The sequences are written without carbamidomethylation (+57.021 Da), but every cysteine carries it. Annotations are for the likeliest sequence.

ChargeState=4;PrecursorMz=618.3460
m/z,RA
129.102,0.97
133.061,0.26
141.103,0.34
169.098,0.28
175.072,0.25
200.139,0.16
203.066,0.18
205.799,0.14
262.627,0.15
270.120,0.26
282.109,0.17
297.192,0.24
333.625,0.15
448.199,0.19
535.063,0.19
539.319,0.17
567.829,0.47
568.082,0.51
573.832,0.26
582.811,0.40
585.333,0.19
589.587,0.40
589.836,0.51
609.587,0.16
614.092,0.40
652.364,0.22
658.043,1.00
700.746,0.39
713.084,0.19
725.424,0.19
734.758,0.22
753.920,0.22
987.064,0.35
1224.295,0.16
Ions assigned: y1 (133.061) | y2 (270.120) | y10^2+ (582.811) | y18^3+ (658.043) | y19^3+ (700.746) | y21^4+ (567.829) | y22^4+ (589.587) | b2 (203.066) | b12^2+ (589.836) | b3-18 (282.109) | a2 (175.072) | precursor-17^4+ (614.092) | int(PAK) (297.192) | y21^4+ isotope (568.082)
Putative IDs:
- DSPAKPAVKANVKPTKSREPVHN 90%
Modified residues: none; Molecular formula: C107H180N34O33; Calculated mass: 2469.3452 Da; Precursor error: +3.9 ppm; Share of listed intensity explained: 52%; Bond coverage: 8 of 22; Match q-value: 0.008; Protein match: Centrosome-associated zinc finger protein CP190 (LOC113503303, A0A7E5WJU0); Residues: 685-707; Species: Trichoplusia ni; Residues the ladder does not order: P3-A4, P6-V12, P14-V21

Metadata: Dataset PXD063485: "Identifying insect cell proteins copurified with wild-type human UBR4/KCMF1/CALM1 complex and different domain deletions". Material from Trichoplusia ni was analysed. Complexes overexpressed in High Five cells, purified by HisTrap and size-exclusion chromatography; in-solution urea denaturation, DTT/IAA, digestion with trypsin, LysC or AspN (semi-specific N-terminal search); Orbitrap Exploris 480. Sample details: strain: High Five cells; material: purified recombinant human UBR4/KCMF1/CALM1 complex with copurified insect proteins; extract: HisTrap affinity and size-exclusion purification. Digestion: Asp-N. Setup: Orbitrap Exploris 480, HCD.